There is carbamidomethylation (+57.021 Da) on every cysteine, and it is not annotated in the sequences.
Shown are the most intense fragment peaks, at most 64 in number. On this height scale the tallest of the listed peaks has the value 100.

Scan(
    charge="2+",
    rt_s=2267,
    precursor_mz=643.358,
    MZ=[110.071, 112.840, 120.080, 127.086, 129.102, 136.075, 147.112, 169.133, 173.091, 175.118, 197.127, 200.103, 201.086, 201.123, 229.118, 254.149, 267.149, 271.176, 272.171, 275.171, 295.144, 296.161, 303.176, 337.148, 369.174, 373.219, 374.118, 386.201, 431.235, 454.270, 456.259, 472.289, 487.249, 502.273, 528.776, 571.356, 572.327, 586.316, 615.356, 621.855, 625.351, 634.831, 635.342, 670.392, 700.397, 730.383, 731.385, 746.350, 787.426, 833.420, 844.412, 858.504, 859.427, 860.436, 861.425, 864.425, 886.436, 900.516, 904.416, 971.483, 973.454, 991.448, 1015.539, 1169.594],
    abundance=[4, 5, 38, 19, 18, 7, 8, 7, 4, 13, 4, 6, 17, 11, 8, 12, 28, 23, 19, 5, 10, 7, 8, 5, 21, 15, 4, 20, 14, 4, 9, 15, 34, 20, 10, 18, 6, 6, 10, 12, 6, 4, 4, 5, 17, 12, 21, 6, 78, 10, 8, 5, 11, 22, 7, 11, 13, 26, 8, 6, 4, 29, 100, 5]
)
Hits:
#1 VK[+43.0058]DISEVVTPR, possible, 50%
#2 [+43.0058]-VKDISEVVTPR, possible, 40%
These differ only in where the modification sits.
From protein: Complement factor B (CFB, P00751)
Residues: 669-679
Measured neutral mass: 1284.701 Da
Labelled peaks, assuming the first: 175.118 -> y1; 201.123 -> IS internal; 229.118 -> DI internal; 254.149 -> b2-17; 271.176 -> b2; 272.171 -> y2; 369.174 -> b3-17; 373.219 -> y3; 386.201 -> b3; 454.270 -> y4-18; 472.289 -> y4; 487.249 -> K[+43.0058]DIS internal; 571.356 -> y5; 586.316 -> b5; 700.397 -> y6; 787.426 -> y7; 900.516 -> y8; 1015.539 -> y9; 1169.594 -> y10-17

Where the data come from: The sample is from Homo sapiens. Proteomic analysis of colon biopsy tissue from ulcerative colitis patients, comparing responders and non-responders to infliximab, and severe versus mild disease without infliximab history. The aim is to identify candidate drug targets and predictors of non-response to infliximab. Recorded for this sample: material: colon biopsy tissue; clinical group: severe ulcerative colitis; treatment: none (no infliximab history). Digestion of the proteins employed trypsin. Measured on Orbitrap Exploris 480 (HCD).